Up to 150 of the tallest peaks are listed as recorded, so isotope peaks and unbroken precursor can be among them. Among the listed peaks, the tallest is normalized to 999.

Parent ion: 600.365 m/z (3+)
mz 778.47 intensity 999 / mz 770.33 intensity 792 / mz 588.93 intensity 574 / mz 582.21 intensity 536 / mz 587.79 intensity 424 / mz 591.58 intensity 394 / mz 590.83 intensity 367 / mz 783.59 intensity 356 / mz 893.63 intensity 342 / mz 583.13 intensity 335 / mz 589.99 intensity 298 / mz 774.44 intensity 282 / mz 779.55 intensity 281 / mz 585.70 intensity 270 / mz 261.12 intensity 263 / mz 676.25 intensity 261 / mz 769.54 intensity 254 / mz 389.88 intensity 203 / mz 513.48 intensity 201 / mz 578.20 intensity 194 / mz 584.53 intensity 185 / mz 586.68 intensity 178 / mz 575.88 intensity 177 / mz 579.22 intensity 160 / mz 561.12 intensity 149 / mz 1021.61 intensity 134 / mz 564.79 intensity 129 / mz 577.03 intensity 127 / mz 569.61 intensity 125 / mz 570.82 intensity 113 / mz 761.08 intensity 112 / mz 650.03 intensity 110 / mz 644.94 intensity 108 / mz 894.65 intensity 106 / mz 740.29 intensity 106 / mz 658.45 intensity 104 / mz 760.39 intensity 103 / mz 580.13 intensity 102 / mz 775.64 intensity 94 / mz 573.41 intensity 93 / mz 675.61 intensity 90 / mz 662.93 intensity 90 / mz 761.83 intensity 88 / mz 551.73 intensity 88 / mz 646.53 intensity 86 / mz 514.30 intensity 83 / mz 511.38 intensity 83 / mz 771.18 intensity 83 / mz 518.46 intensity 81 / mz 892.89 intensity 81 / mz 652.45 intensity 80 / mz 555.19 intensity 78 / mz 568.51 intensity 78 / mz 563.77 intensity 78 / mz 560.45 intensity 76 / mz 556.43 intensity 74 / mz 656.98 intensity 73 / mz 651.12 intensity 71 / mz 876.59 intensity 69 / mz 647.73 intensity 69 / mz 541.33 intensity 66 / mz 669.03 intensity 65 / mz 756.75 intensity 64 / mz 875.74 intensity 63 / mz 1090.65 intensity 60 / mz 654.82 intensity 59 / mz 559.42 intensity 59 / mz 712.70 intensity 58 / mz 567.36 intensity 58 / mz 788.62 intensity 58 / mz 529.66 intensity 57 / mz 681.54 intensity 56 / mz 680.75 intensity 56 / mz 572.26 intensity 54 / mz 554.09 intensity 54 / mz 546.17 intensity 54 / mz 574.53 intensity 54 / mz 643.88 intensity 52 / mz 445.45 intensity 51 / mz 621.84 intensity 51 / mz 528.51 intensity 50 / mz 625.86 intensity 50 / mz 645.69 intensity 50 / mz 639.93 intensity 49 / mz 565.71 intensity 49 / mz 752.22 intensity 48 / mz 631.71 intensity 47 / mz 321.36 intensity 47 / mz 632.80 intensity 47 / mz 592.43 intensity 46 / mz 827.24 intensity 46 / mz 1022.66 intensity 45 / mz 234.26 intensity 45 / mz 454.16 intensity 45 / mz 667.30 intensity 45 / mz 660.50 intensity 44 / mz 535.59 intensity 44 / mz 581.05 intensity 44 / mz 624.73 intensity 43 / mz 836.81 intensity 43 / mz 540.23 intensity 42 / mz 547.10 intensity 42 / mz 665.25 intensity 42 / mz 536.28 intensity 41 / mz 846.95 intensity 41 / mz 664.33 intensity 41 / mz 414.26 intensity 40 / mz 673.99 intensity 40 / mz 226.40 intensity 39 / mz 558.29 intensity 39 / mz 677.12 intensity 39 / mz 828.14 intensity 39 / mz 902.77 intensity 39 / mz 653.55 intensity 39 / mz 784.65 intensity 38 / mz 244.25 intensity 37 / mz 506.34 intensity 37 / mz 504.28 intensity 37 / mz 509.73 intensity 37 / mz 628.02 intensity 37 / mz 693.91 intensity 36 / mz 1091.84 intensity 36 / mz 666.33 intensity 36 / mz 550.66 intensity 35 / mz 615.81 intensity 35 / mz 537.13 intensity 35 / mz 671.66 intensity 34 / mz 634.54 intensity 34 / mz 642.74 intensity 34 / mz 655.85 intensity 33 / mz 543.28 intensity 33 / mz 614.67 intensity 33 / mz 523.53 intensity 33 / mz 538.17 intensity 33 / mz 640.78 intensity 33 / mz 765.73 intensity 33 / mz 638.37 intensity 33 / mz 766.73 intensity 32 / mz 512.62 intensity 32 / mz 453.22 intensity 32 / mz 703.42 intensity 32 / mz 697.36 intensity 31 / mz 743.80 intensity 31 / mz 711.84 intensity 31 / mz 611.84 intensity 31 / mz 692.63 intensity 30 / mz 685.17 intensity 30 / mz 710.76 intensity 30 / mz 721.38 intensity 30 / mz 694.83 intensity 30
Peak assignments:
b13^3+ 513.48
b13^2+ 769.54
ID: (pyro)-QVLRVTLNLKYLIDK, 90%
Formula: C84H143N21O22
Calculated monoisotopic mass: 1798.0717 Da
Explained intensity: 3%
Bond coverage: 1 of 14
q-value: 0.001
Protein match: Vacuolar conductance (YVC1, A6ZNT8)
Organism: Saccharomyces cerevisiae
Order taken from the database: Q1-I13, D14-K15

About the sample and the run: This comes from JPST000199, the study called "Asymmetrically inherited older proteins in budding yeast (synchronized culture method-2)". Species sampled: Saccharomyces cerevisiae. Recorded for this sample: run type: fraction series; material: daughter cells; time: one synchronized cell cycle from virgin G1 cells; fraction: 21. Protein cleavage by trypsin. Tandem mass spectra were obtained on LTQ Orbitrap. Fragments were measured at unit resolution, so match them within 0.5 m/z.